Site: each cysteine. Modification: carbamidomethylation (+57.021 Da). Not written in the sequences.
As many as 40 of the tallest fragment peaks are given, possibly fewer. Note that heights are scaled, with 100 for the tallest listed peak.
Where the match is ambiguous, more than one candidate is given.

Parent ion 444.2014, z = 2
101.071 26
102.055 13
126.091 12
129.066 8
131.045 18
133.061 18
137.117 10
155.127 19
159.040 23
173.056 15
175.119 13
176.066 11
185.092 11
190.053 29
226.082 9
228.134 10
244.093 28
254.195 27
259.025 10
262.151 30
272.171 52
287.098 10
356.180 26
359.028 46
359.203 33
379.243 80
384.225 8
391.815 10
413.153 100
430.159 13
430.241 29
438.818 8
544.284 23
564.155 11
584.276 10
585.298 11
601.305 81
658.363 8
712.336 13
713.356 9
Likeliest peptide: (carb)-DQGNASPR [confident, 99%]
Modified residues: carbamylation on the N-terminus | Elemental formula: C33H54N14O15 | Precursor mass error: -1.2 ppm | Intensity explained: 39% | Backbone bonds with an ion: 7 of 7 | Observed mass: 886.388 Da | Order not fixed by the main ion series: none
Peak assignments: 101.07 Imm-Q; 131.05 a1; 159.04 b1; 175.12 y1; 272.17 y2; 287.10 b2; 356.18 y7-H2O 2+; 359.20 y3; 430.24 y4; 544.28 y5; 584.28 y6-NH3; 601.31 y6; 712.34 y7-NH3

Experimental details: Sample from Homo sapiens. Sample conditions: material: cells; strain: 143B.TK- and its rho0 derivative (mixed); method: SILAC labelling, Q Exactive; silac mix: rho0 cells versus parental 143B.TK- cells. The proteins were cleaved with trypsin. Frag. method: HCD.